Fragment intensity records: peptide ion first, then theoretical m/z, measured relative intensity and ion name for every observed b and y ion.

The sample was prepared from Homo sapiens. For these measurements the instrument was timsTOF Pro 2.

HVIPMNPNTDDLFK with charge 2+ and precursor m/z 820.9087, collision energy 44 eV
237.135|214 "b2"
294.181|204 "y2"
350.219|999 "b3"
407.265|162 "y3"
578.312|176 "b5"
637.319|266 "y5"
692.355|114 "b6"
738.367|197 "y6"
789.408|83 "b7"
852.410|239 "y7"
903.451|100 "b8"
949.463|190 "y8"
1004.498|228 "b9"
1063.505|218 "y9"
1119.525|76 "b10"
1194.546|159 "y10"
1234.552|221 "b11"
1291.599|290 "y11"
1347.636|197 "b12"
1404.683|290 "y12"
1494.705|69 "b13"

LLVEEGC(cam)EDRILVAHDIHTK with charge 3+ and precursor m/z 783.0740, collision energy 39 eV
227.175|819 "b2"
385.219|541 "y3"
411.217|735 "y7(2+)"
455.286|316 "b4"
498.303|425 "y4"
584.329|516 "b5"
601.280|567 "b10(2+)"
613.330|239 "y5"
651.886|528 "y11(2+)"
657.822|354 "b11(2+)"
714.364|354 "b12(2+)"
750.389|200 "y6"
821.426|632 "y7"
853.936|696 "y14(2+)"
867.946|754 "b15(2+)"
882.447|432 "y15(2+)"
920.495|503 "y8"
925.459|387 "b16(2+)"
946.968|232 "y16(2+)"
1011.489|999 "y17(2+)"
1061.023|754 "y18(2+)"
1117.565|284 "y19(2+)"
1201.552|348 "b10"

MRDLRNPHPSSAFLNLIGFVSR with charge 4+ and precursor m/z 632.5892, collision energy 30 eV
565.309|999 "y5"
678.393|236 "y6"
755.373|440 "b13(2+)"
791.477|645 "y7"
811.915|205 "b14(2+)"
868.936|519 "b15(2+)"
925.478|904 "b16(2+)"
1084.065|606 "b19(2+)"

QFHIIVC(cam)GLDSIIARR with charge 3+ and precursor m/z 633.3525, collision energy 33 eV
276.134|538 "b2"
358.232|414 "y6(2+)"
402.257|260 "y3"
413.193|349 "b3"
515.341|337 "y4"
526.277|414 "b4"
630.348|999 "y11(2+)"
639.361|603 "b5"
686.890|556 "y12(2+)"
715.457|248 "y6"
738.430|260 "b6"
743.432|946 "y13(2+)"
811.962|567 "y14(2+)"
885.496|497 "y15(2+)"
943.568|290 "y8"
955.482|313 "b8"
1000.590|254 "y9"
1068.566|148 "b9"
1183.593|242 "b10"

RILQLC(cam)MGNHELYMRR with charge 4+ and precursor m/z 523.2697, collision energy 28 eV
312.713|687 "b5(2+)"
383.277|329 "b3"
392.729|601 "b6(2+)"
434.229|358 "y6(2+)"
502.758|976 "y7(2+)"
511.335|806 "b4"
559.780|517 "y8(2+)"
588.291|437 "y9(2+)"
624.419|624 "b5"
653.811|999 "y10(2+)"
676.832|340 "b11(2+)"
733.826|601 "y11(2+)"
738.408|420 "y5"
784.450|335 "b6"
790.368|636 "y12(2+)"
854.397|431 "y13(2+)"
915.490|227 "b7"
972.512|346 "b8"
1004.509|51 "y7"
1086.555|131 "b9"
1175.574|301 "y9"

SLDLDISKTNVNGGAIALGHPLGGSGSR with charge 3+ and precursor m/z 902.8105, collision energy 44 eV
316.150|494 "b3"
462.736|416 "y10(2+)"
463.226|383 "y5"
520.247|383 "y6"
544.261|621 "b5"
544.285|372 "b10(2+)"
554.797|483 "y12(2+)"
633.331|411 "y7"
646.857|633 "y14(2+)"
657.345|311 "b6"
675.368|422 "y15(2+)"
679.352|516 "b13(2+)"
703.879|450 "y16(2+)"
707.862|527 "b14(2+)"
730.384|999 "y8"
743.381|117 "b15(2+)"
744.377|444 "b7"
760.900|328 "y17(2+)"
799.923|483 "b16(2+)"
810.434|411 "y18(2+)"
835.441|389 "b17(2+)"
867.443|205 "y9"
891.983|355 "b18(2+)"
917.980|555 "y20(2+)"
920.494|316 "b19(2+)"
924.465|444 "y10"
973.520|166 "b9"
982.027|755 "y21(2+)"
989.024|355 "b20(2+)"
1025.543|344 "y22(2+)"
1037.549|322 "y11"
1037.550|178 "b21(2+)"
1082.085|616 "y23(2+)"
1108.586|266 "y12"
1186.631|389 "b11"
1196.141|577 "y25(2+)"
1221.670|111 "y13"
1300.674|405 "b12"
1485.754|339 "b15"

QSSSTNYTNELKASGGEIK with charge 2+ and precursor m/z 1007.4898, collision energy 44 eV
503.282|999 "y5"
605.253|726 "b6"
661.352|908 "y7"
869.364|767 "b8"
1145.616|515 "y11"
1225.533|101 "b11"
1246.664|747 "y12"

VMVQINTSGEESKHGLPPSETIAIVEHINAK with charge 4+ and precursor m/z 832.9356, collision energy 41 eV
231.116|460 "b2"
330.185|690 "b3"
445.277|453 "y4"
458.243|367 "b4"
571.327|309 "b5"
711.378|525 "y6"
799.386|439 "b15(2+)"
809.944|518 "y15(2+)"
810.447|474 "y7"
923.531|453 "y8"
994.568|331 "y9"
996.496|999 "b19(2+)"
1059.514|352 "b10"
1135.611|453 "y21(2+)"
1374.200|683 "b26(2+)"

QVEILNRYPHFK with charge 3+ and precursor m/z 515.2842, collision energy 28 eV
294.181|768 "y2"
431.240|443 "y3"
470.261|275 "b4"
481.254|393 "y7(2+)"
528.293|500 "y4"
537.796|899 "y8(2+)"
594.338|774 "y9(2+)"
658.859|999 "y10(2+)"
691.356|468 "y5"
699.370|531 "b11(2+)"
708.393|400 "y11(2+)"
847.457|125 "y6"
961.500|275 "y7"

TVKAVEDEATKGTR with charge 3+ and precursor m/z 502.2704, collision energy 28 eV
317.188|879 "y6(2+)"
333.188|725 "y3"
372.200|542 "b7(2+)"
439.222|492 "y8(2+)"
461.283|626 "y4"
499.324|387 "b5"
503.744|774 "y9(2+)"
553.278|612 "y10(2+)"
562.331|500 "y5"
588.796|999 "y11(2+)"
633.368|366 "y6"
652.844|591 "y12(2+)"
702.378|514 "y13(2+)"
743.393|310 "b7"
762.410|506 "y7"
872.436|443 "b8"
877.437|457 "y8"
943.473|331 "b9"
1006.480|528 "y9"
1105.548|162 "y10"
1176.585|514 "y11"

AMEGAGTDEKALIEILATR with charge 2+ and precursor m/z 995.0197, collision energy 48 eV
347.204|403 "y3"
460.186|504 "b5"
460.288|747 "y4"
517.208|470 "b6"
573.372|999 "y5"
618.255|470 "b7"
702.414|562 "y6"
733.282|579 "b8"
815.499|378 "y7"
862.325|428 "b9"
928.583|487 "y8"
990.420|227 "b10"
999.620|403 "y9"
1061.457|428 "b11"
1127.715|672 "y10"
1174.541|327 "b12"
1256.757|302 "y11"
1371.784|655 "y12"
1529.853|160 "y14"
1642.836|344 "b16"

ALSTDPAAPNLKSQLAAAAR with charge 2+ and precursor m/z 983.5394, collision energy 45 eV
388.230|999 "y4"
488.235|276 "b5"
727.362|609 "b8"
787.442|586 "y8"
1239.717|230 "y12"

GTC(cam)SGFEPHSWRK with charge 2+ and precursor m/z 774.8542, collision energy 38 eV
489.293|999 "y3"
576.325|759 "y4"
739.272|739 "b7"
810.437|541 "y6"
939.480|270 "y7"
973.383|603 "b9"
1086.548|677 "y8"
1143.569|593 "y9"
1230.601|312 "y10"